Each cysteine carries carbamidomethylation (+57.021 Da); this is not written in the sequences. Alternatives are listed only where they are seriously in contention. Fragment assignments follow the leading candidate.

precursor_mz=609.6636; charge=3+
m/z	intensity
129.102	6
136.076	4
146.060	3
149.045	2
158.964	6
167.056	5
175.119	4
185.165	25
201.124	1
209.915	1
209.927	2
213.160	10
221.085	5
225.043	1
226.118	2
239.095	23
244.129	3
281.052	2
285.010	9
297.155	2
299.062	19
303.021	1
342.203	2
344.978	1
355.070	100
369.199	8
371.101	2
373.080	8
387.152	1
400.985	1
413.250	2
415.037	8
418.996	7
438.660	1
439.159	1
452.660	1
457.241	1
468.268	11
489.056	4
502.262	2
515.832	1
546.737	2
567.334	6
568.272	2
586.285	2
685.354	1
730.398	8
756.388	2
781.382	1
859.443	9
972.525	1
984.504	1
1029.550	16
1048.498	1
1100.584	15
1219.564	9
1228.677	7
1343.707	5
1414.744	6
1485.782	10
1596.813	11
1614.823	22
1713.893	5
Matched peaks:
175.119	y1 +R
369.199	y3 +GH
468.268	y4 +V
567.334	y5 +V
730.398	y6 +Y
859.443	y7 +E
972.525	y8 +I
1029.550	y9 +G
1100.584	y10 +A
1228.677	y11 +K
1343.707	y12 +D
1414.744	y13 +A
1485.782	y14 +A
1614.823	y15 +E
1713.893	y16 +V
213.160	b2 +LV
342.203	b3 +E
1596.813	y15-H2O
185.165	a2
244.129	int. DK
387.152	int. EAAD
136.076	Y immonium
Assignment: LVEAADKAGIEYVVGHR
Confidence: 0.99
Formula: C81H131N23O25
Precursor mass error: +0.2 ppm
Share of listed intensity explained: 42%
Backbone bonds with an ion: 15 of 16
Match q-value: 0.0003
From protein: DNA primase DnaG (dnaG, A0A060HGP2)
Neutral mass: 1825.969 Da
Residues whose order the peaks leave open: G15-H16

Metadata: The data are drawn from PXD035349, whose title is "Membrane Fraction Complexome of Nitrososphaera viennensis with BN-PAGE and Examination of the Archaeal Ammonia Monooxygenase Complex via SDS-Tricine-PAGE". Biological source: Nitrososphaera viennensis EN76. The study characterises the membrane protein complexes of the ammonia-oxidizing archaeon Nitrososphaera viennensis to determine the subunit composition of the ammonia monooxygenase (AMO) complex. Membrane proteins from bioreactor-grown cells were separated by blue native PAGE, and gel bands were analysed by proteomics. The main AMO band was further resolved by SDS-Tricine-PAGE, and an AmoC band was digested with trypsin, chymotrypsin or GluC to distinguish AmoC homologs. Sample conditions: strain: EN76; material: membrane fraction; medium: freshwater medium with ammonium chloride and pyruvate; setting: continuous bioreactor culture; extract: n-dodecyl-beta-D-maltoside solubilised membrane proteins, gel bands. Peptides were generated by digestion with trypsin. Measurements were performed with Q Exactive HF as the instrument. Charge deconvolution was applied to those fragments whose charge was readable.